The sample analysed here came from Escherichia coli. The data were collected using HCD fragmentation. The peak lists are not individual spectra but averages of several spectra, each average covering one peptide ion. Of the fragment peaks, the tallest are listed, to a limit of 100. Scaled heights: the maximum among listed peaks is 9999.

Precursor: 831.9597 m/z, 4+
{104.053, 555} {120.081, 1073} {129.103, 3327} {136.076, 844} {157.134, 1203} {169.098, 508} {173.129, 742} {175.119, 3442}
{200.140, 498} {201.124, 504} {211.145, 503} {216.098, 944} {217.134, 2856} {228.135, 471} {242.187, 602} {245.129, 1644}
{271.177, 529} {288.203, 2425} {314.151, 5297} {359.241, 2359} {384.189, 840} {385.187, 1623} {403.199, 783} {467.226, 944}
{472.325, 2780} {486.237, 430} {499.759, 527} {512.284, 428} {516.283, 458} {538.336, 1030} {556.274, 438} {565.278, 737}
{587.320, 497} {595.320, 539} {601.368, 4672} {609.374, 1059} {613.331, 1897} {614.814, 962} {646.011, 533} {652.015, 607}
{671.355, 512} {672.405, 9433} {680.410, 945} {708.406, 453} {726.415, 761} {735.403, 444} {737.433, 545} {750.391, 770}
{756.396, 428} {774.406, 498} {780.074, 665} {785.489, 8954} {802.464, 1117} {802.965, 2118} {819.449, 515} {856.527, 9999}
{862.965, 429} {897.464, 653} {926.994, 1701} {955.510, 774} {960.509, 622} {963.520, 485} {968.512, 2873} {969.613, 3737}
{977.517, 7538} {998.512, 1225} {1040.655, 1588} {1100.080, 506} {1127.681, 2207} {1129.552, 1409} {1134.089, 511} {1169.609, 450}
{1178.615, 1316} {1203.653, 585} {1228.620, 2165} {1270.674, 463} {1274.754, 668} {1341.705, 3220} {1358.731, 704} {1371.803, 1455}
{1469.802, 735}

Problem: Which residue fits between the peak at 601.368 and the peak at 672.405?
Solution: Difference 71.037, in line with alanine (A) (residue mass 71.037).

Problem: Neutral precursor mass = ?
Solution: Neutral mass: 3323.810 Da; formula: (m/z − 1.00728) × 4.

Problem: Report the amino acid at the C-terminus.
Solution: Arginine [R].

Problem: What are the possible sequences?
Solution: KAGPALAAGC[Carbamidomethyl]TMVLKPASQTPFSALALAELAIR (prob. 99%)

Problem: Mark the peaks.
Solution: {"104.053": "immonium M", "120.081": "b3-H2O^2", "169.098": "b4-NH3^2", "175.119": "y1", "200.140": "b2", "216.098": "SQ internal", "217.134": "PF-CO internal", "242.187": "LK internal", "245.129": "PF internal", "271.177": "y2-NH3", "288.203": "y2", "359.241": "y3", "384.189": "PASQ internal", "403.199": "PFSA internal", "472.325": "y4", "499.759": "b11^2", "516.283": "PFSAL internal", "538.336": "b6", "556.274": "b12-H2O^2", "565.278": "b12^2", "587.320": "PFSALA internal", "601.368": "y5", "609.374": "b7", "614.814": "b13^2", "652.015": "b20^3", "671.355": "b14^2", "672.405": "y6", "680.410": "b8", "735.403": "b15^2", "737.433": "b9", "785.489": "y7", "819.449": "b17^2", "856.527": "y8", "862.965": "b18^2", "897.464": "b10", "926.994": "b19^2", "968.512": "b20-H2O^2", "969.613": "y9", "977.517": "b20^2", "998.512": "b11", "1040.655": "y10", "1127.681": "y11", "1129.552": "b12", "1134.089": "b23-H2O^2", "1169.609": "b24-H2O^2", "1178.615": "b24^2", "1228.620": "b13", "1270.674": "b26^2", "1274.754": "y12", "1341.705": "b14", "1358.731": "y26^2", "1371.803": "y13", "1469.802": "b15"}

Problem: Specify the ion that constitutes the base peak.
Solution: The ion y8 gives the peak at m/z 856.527; it corresponds to the last 8 residues (ALAELAIR), charge 1+.

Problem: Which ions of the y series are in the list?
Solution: y1, y2, y3, y4, y5, y6, y7, y8, y9, y10, y11, y12, y13 and y26.